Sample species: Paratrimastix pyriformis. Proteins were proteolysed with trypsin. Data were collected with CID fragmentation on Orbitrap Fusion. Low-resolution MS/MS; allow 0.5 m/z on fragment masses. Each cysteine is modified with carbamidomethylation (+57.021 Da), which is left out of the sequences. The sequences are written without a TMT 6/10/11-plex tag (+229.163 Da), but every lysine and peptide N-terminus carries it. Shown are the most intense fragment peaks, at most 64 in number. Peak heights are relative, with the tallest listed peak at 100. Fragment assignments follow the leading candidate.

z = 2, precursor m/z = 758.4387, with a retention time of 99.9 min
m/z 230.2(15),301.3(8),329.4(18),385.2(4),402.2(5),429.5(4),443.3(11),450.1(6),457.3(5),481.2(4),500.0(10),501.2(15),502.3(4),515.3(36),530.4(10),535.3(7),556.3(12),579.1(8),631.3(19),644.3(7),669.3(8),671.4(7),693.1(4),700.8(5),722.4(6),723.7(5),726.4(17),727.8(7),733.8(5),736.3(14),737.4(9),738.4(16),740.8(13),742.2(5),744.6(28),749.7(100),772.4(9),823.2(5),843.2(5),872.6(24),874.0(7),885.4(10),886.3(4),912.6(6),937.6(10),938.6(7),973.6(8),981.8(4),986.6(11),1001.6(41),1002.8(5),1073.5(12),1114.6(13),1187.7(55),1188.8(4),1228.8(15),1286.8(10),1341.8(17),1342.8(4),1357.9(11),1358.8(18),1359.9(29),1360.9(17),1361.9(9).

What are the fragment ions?
a1 301.3; b1 329.4; y3-NH3 385.2; y3 402.2; b2 443.3; y4 515.3; b3 530.4; b4 631.3; y5 644.3; b5-H2O 726.4; b5 744.6; p-H2O++ 749.7; y6 772.4; b6 872.6; y7 885.4; y7 iso1 886.3; a7 973.6; y8 986.6; b7 1001.6; b7 iso1 1002.8; y9 1073.5; b8 1114.6; y10 1187.7; y10 iso1 1188.8; b9 1228.8; b10 1341.8; b10 iso1 1342.8

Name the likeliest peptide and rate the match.
VNSTLQELNLR (confidence 99%)

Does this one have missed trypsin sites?
Missed cleavages: none.

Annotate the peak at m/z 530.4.
The peak at m/z 530.4 is the ion b3, which here means the first 3 residues (VNS), charge 1+.

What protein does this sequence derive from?
Uncharacterized protein (PAPYR_2277, A0ABQ8UQ15), residues 185 to 195.

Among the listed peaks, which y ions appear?
y3, y4, y5, y6, y7, y8, y9 and y10.